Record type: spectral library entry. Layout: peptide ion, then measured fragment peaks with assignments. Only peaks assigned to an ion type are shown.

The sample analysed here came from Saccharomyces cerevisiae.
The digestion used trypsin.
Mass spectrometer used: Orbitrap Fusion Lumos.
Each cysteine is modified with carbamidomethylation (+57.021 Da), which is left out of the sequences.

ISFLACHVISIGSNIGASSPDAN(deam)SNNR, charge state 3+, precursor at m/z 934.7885
(173.128; 5) = a2
(175.119; 3) = y1
(201.123; 5) = b2
(213.087; 4) = int(PD)
(259.103; 5) = int(GSN)
(330.181; 8) = b3-H2O
(348.192; 5) = b3
(372.188; 8) = int(IGSN)
(403.205; 4) = y3
(419.229; 3) = int(SFLA)
(444.694; 19) = y8^2
(488.210; 5) = y9^2
(490.237; 56) = y4
(555.791; 5) = b10-H2O^2
(587.252; 4) = y5-H2O
(605.263; 17) = y5
(676.301; 39) = y6
(684.360; 4) = b13-H2O^2
(741.382; 6) = b14-H2O^2
(750.387; 6) = b14^2
(791.328; 9) = y7
(801.407; 3) = a7
(806.929; 14) = b15^2
(826.928; 4) = b16-NH3^2
(829.402; 12) = b7
(888.381; 98) = y8
(900.476; 6) = a8
(910.460; 3) = b8-H2O
(928.470; 34) = b8
(975.413; 34) = y9
(1041.555; 57) = b9
(1044.435; 3) = y10-H2O
(1062.445; 47) = y10
(1110.576; 23) = b10-H2O
(1128.587; 20) = b10
(1133.483; 19) = y11
(1172.494; 7) = y12-H2O
(1190.504; 100) = y12
(1223.660; 28) = b11-H2O
(1241.671; 13) = b11
(1298.692; 9) = b12
(1303.589; 7) = y13
(1367.713; 5) = b13-H2O
(1385.723; 5) = b13
(1481.757; 4) = b14-H2O
(1499.767; 16) = b14
(1561.686; 6) = y16
(1612.851; 7) = b15
Reliability: 98%